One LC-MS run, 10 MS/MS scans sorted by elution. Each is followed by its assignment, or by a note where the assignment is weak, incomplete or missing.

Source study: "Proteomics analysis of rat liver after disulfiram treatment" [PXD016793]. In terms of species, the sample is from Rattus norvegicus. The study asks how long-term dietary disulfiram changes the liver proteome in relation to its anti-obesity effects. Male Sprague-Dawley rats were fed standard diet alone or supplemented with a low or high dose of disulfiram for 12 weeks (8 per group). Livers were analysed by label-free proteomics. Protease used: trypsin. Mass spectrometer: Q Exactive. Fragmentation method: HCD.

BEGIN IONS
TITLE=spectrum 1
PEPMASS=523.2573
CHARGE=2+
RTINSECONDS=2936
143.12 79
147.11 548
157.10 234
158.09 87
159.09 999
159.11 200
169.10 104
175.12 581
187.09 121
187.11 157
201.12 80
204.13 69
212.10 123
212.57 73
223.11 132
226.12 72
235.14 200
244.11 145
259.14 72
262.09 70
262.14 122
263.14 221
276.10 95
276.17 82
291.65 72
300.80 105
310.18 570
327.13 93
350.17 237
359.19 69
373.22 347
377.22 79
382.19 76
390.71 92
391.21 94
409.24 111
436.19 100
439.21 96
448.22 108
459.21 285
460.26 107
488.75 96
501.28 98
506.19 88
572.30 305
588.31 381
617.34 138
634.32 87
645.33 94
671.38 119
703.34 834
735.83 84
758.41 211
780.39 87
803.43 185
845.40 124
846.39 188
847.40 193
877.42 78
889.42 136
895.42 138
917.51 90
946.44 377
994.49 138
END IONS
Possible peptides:
1) VGWN(deam)SQPTR [99%]
Labelled peaks: {"b2": 157.10, "y1-NH3": 158.09, "immonium W": 159.09, "y1": 175.12, "y2-NH3": 259.14, "y2": 276.17, "y3": 373.22, "y4": 501.28, "y5": 588.31, "y6": 703.34, "y7": 889.42, "y8": 946.44}

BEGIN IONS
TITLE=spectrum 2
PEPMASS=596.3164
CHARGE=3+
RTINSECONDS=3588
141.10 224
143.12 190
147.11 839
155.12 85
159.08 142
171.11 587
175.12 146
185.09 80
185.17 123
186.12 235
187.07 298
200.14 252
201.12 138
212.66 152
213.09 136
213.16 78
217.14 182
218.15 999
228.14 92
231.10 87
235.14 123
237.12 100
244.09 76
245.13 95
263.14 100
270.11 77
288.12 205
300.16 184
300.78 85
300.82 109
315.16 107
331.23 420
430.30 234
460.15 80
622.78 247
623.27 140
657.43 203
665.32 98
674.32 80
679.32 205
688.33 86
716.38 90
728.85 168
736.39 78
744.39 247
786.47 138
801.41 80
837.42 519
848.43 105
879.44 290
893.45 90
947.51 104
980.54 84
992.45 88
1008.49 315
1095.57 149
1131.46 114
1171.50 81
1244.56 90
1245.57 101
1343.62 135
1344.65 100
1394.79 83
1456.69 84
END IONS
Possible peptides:
1) LGETYKDH(cam)ENIVIAK [75%]
Labelled peaks: {"a2": 143.12, "y1": 147.11, "internal GE-CO": 159.08, "b2": 171.11, "internal IV-CO": 185.17, "internal GE": 187.07, "y2-H2O": 200.14, "y2-NH3": 201.12, "internal ET-H2O": 213.09, "internal IV": 213.16, "y2": 218.15, "internal NI": 228.14, "internal ET": 231.10, "internal EN": 244.09, "internal GET-H2O": 270.11, "internal GET": 288.12, "b3": 300.16, "y3": 331.23, "y4": 430.30, "b10²⁺": 622.78, "y6": 657.43, "b11²⁺": 679.32, "b12²⁺": 728.85, "y12²⁺": 744.39, "y7": 786.47, "y14²⁺": 837.42, "y8": 980.54, "y9": 1095.57, "b10": 1244.56, "b10+i": 1245.57, "b12": 1456.69}

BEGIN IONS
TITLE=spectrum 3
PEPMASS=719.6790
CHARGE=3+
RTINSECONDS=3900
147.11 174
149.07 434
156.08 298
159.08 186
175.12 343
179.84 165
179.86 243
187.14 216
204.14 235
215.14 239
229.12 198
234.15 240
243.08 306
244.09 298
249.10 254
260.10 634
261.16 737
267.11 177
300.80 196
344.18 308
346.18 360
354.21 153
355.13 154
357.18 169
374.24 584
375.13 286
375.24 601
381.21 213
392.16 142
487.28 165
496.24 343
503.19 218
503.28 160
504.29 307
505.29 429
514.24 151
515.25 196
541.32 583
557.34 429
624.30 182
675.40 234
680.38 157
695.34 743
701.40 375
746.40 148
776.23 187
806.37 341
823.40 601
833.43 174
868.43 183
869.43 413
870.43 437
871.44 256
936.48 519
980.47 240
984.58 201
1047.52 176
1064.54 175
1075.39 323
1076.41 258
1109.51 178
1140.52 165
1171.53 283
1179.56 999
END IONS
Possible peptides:
1) WLHC(cam)M(ox)TDDPPTTKPLTAR as its M+1 isotope [50%]
2) W(ox)LHC(cam)MTDDPPTTKPLTAR as its M+1 isotope [5%]
The fragments leave the site open.
Labelled peaks, taking the likeliest candidate: {"y1": 175.12, "y10²⁺": 541.32, "y5": 557.34, "y9": 984.58, "b8": 1075.39}

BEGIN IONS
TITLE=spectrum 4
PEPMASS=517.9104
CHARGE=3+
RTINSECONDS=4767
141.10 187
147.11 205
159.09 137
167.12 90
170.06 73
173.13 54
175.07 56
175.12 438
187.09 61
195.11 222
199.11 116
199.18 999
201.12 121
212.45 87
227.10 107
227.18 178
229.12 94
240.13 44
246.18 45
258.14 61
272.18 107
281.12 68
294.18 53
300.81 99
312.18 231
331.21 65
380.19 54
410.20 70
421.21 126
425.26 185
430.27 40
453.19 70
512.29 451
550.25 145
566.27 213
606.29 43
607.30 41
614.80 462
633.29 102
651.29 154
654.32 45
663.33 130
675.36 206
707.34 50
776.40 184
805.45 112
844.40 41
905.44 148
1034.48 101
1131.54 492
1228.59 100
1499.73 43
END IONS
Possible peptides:
1) PPEPEEENAEPVSK [35%]
Labelled peaks: {"y1": 147.11, "a2": 167.12, "b2": 195.11, "y11³⁺": 410.20, "b4": 421.21, "y4": 430.27, "b5": 550.25, "y10²⁺": 566.27, "y11-NH3²⁺": 606.29, "y11²⁺": 614.80, "y10": 1131.54, "y11": 1228.59}

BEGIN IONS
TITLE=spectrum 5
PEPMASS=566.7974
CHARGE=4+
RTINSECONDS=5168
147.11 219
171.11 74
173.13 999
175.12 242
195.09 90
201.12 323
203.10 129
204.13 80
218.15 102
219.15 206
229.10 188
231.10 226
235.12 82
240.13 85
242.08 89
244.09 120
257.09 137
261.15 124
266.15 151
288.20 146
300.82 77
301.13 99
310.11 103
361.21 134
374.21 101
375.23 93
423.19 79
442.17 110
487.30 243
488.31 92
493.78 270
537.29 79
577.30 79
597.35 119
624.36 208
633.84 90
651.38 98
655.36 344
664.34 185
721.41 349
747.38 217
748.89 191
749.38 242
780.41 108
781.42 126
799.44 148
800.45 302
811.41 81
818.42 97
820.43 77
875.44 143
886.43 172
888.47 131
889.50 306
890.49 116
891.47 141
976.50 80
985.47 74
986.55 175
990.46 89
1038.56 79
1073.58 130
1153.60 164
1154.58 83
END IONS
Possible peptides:
1) LN(deam)GHLANVAHYSPPAPHLQAR [90%]
Labelled peaks: {"y1": 175.12, "a2": 201.12, "internal N(deam)GH": 310.11, "y6²⁺": 361.21, "y3": 374.21, "b4": 423.19, "y4": 487.30, "y9²⁺": 493.78, "y10²⁺": 537.29, "y5": 624.36, "y6": 721.41, "b8": 820.43, "y8": 889.50, "b9": 891.47, "y9": 986.55, "y10": 1073.58}

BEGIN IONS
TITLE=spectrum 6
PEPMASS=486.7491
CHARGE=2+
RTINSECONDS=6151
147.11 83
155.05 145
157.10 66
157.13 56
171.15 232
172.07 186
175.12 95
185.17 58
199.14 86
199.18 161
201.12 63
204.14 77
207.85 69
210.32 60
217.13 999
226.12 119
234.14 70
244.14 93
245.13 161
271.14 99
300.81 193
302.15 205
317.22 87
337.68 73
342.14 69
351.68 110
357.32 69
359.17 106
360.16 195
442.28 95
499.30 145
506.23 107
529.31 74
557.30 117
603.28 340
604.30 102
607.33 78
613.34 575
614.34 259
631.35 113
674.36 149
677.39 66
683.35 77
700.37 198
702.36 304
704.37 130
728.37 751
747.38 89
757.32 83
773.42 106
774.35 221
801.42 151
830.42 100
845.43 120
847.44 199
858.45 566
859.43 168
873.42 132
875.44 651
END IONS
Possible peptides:
1) VVGNPFDS(-h2o)R [50%]
2) VVGNPFD(-h2o)SR [40%]
The fragments leave the site open.
Labelled peaks, taking the likeliest candidate: {"a2": 171.15, "y1": 175.12, "b2": 199.14, "y2": 244.14, "y5²⁺": 302.15, "y3-NH3": 342.14, "y3": 359.17, "y4": 506.23, "y5": 603.28, "b6": 614.34, "y7-NH3": 757.32, "y7": 774.35, "y8": 873.42}

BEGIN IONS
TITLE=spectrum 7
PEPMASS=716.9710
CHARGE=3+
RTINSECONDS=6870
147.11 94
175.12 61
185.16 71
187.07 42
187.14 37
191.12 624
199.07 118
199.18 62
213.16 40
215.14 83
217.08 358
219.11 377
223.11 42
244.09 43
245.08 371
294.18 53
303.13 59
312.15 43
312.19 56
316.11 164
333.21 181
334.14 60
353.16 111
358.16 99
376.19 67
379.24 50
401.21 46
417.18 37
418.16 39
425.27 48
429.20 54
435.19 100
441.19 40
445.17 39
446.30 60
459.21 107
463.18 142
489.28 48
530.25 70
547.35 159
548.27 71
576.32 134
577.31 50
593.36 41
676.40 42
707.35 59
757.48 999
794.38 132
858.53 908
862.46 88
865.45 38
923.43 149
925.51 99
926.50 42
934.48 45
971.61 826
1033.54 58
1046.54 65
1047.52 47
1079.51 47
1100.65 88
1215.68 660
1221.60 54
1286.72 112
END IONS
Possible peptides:
1) N(deam)GSYDIGMAC(cam)GVESMSLSNR [70%]
Labelled peaks: {"y1": 175.12, "y3": 376.19, "y4": 489.28, "y5": 576.32, "y6": 707.35, "y7": 794.38, "y8": 923.43, "y10": 1079.51}

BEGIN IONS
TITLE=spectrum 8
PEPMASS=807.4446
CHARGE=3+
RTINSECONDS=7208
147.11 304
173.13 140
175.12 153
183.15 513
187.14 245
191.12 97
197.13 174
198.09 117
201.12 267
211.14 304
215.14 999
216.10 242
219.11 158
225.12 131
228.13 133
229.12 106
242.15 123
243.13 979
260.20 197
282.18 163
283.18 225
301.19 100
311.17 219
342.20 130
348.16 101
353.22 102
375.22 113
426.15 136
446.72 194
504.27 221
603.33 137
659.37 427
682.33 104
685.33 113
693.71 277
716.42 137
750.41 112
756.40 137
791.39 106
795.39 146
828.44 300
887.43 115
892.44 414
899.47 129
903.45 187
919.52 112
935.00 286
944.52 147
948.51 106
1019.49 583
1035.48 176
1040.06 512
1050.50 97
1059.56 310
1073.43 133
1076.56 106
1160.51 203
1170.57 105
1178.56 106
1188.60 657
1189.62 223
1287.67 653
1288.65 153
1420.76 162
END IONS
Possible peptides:
1) ELVPIAAQLDKEH(cam)LFPTSQVK [25%]
2) ELVPIAAQLDK(cam)EHLFPTSQVK [10%]
The fragments leave the site open.
Labelled peaks, taking the likeliest candidate: {"y1": 147.11, "a2": 215.14, "b2-H2O": 225.12, "b2": 243.13, "internal PIA": 282.18, "b3": 342.20, "internal PIAA": 353.22, "y6": 659.37, "y18³⁺": 693.71, "y15²⁺": 899.47, "y8": 919.52, "y16²⁺": 935.00, "y18²⁺": 1040.06}

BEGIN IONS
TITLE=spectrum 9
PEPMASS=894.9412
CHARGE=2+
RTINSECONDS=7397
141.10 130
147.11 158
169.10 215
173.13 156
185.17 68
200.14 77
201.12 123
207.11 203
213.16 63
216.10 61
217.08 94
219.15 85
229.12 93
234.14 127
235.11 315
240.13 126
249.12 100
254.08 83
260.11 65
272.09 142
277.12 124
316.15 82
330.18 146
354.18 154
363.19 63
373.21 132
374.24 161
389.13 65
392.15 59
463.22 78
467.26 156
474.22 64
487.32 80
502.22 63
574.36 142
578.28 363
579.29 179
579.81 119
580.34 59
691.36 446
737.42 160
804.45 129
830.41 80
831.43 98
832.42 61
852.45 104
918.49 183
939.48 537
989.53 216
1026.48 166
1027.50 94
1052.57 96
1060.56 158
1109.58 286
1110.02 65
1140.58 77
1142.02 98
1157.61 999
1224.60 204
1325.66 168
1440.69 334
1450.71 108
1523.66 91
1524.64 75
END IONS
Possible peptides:
1) EDC(cam)KVPAANILSQESK [99%]
Labelled peaks: {"y1": 147.11, "a2": 217.08, "y2": 234.14, "internal PAA": 240.13, "internal PAAN": 354.18, "y3": 363.19, "internal PAANI": 467.26, "y4-NH3": 474.22, "y5": 578.28, "y6": 691.36, "y7": 804.45, "y15²⁺": 830.41, "y8": 918.49, "y9": 989.53, "y10": 1060.56, "y11-NH3": 1140.58, "y11": 1157.61}

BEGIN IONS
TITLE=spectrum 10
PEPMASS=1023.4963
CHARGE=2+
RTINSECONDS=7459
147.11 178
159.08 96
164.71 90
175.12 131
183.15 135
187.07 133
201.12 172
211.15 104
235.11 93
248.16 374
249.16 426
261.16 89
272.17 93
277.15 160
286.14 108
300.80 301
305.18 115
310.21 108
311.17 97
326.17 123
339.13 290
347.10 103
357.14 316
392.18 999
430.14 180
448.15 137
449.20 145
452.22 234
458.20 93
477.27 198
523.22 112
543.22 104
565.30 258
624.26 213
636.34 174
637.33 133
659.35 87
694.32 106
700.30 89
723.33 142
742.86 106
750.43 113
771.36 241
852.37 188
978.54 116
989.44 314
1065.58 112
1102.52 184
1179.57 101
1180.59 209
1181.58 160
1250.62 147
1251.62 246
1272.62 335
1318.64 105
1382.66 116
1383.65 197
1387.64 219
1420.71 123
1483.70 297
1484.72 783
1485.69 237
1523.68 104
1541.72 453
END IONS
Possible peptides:
1) YIDIGPN(deam)GLLHEVTC(cam)DTK [98%]
Labelled peaks: {"y1": 147.11, "internal VT": 201.12, "y2": 248.16, "a2": 249.16, "b2": 277.15, "internal DIG": 286.14, "b3": 392.18, "y4": 523.22, "y5": 624.26, "y6": 723.33, "y13²⁺": 742.86, "y14²⁺": 771.36, "y7": 852.37, "y8": 989.44, "y9": 1102.52, "y11": 1272.62, "y12": 1387.64, "y13": 1484.72, "y14": 1541.72}